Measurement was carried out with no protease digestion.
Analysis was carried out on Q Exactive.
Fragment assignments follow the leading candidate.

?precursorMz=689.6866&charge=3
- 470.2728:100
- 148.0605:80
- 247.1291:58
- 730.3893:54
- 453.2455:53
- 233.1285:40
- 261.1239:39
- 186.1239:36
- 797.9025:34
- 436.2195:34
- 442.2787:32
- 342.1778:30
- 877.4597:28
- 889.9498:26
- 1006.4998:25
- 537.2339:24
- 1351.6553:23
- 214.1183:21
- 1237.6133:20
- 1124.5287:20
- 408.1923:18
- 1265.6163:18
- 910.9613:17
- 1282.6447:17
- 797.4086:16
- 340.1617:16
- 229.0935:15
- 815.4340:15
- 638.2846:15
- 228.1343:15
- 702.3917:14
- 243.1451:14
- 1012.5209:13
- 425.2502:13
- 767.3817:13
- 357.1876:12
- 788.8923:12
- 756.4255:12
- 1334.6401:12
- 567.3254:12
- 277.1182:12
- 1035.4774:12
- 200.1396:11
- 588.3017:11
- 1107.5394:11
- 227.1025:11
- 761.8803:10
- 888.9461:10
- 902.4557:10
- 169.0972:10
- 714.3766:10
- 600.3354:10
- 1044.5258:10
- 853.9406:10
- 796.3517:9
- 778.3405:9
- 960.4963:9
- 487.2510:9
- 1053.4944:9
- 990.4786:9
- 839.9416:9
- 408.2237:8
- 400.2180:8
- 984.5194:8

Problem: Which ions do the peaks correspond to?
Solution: 148.06 y1 +E, 247.13 y2 +V, 960.50 y9, 243.15 b2 +KN, 357.19 b3 +N, 470.27 b4 +I, 567.33 b5 +P, 730.39 b6 +Y, 877.46 b7 +F, 1006.50 b8 +E, 1107.54 b9 +T, 1265.62 b11 +SA, 761.88 b13++ +KE, 853.94 b15++ +AI, 910.96 b16++ +N, 1044.53 y10-NH3, 340.16 b3-NH3, 453.25 b4-NH3, 788.89 b14-NH3++, 902.46 b16-NH3++, 442.28 a4, 702.39 a6, 1237.61 a11, 186.12 int(NV-CO), 200.14 int(AK), 214.12 int(NV), 228.13 int(NI), 229.09 int(NN), 233.13 int(PY-CO), 261.12 int(PY), 277.12 int(FE), 342.18 int(NNI), 400.22 int(AKEA), 408.19 int(PYF), 537.23 int(PYFE), 638.28 int(PYFET)

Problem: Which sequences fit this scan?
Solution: KNNIPYFETSAKEAINVE
Reliability: 0.99

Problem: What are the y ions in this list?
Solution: y1, y2 and y9.

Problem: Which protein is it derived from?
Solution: Ras-related protein Rab-7a (Rab7a, P51150, Mus musculus), residues 146 to 163.